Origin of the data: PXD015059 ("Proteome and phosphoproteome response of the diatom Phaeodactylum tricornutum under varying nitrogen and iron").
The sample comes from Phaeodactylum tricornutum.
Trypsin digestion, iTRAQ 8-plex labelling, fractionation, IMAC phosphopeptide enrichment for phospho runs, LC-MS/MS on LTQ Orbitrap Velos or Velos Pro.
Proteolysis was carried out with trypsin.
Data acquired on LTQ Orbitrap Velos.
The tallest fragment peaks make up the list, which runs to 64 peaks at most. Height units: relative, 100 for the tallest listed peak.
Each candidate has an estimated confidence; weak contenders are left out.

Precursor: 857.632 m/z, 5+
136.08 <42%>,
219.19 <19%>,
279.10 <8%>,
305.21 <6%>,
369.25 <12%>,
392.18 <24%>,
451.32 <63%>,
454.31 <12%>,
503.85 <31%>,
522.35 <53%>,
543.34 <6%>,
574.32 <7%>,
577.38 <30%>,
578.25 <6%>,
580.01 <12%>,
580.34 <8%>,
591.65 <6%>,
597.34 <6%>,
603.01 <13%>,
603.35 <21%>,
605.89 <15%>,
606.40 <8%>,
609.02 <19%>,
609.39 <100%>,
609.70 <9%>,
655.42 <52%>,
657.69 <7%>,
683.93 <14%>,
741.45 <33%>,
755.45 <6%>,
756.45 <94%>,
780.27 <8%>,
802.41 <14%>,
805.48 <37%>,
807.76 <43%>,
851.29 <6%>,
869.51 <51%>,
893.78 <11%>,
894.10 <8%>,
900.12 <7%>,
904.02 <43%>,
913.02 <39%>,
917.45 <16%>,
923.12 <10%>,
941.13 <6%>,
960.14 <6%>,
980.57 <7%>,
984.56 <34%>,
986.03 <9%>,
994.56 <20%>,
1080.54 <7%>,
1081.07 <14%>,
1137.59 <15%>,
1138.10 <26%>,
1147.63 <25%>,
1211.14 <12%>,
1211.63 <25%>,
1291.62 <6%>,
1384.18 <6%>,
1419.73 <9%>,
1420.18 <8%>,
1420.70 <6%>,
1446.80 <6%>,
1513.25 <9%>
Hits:
* [iTRAQ8plex]-K[iTRAQ8plex]VAVFGVGDQQSYGDNFC[Carbamidomethyl]DAAGELYDLFSAK[iTRAQ8plex] (99%)
Modified residues: an iTRAQ 8-plex tag on the N-terminus, an iTRAQ 8-plex tag on K1, carbamidomethylation on C18 and an iTRAQ 8-plex tag on K31; Chemical formula: C171[13C]21H291N46[15N]3O59S; Share of listed intensity explained: 73%; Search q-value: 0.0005; Protein match: Flavodoxin-like domain-containing protein (PTTT1_LOCUS35102, A0A8J9X989); Taxon: Phaeodactylum tricornutum; Neutral mass: 4283.124 Da
Assigned peaks:
- y1 +K[iTRAQ8plex], 451.32
- y2 +A, 522.35
- y3 +S, 609.39
- y4 +F, 756.45
- y6 +DL, 984.56
- y7 +Y, 1147.63
- y7++, 574.32
- y10 +GEL, 1446.80
- b1++ +[iTRAQ8plex]-K[iTRAQ8plex], 369.25
- b3++ +VA, 454.31
- b4++ +V, 503.85
- b5++ +F, 577.38
- b6++ +G, 605.89
- b7++ +V, 655.42
- b8++ +G, 683.93
- b9++ +D, 741.45
- b10++ +Q, 805.48
- b11++ +Q, 869.51
- b12++ +S, 913.02
- b13++ +Y, 994.56
- b16++ +GDN, 1137.59
- b17++ +F, 1211.14
- b20++ +C[Carbamidomethyl]DA, 1384.18
- b12-H2O++, 904.02
- b13-NH3++, 986.03
- int. YD, 279.10
- int. LYD, 392.18
- immonium Y, 136.08
- cleaved tag, 305.21
- b16++ 13C, 1138.10
- b17++ 13C, 1211.63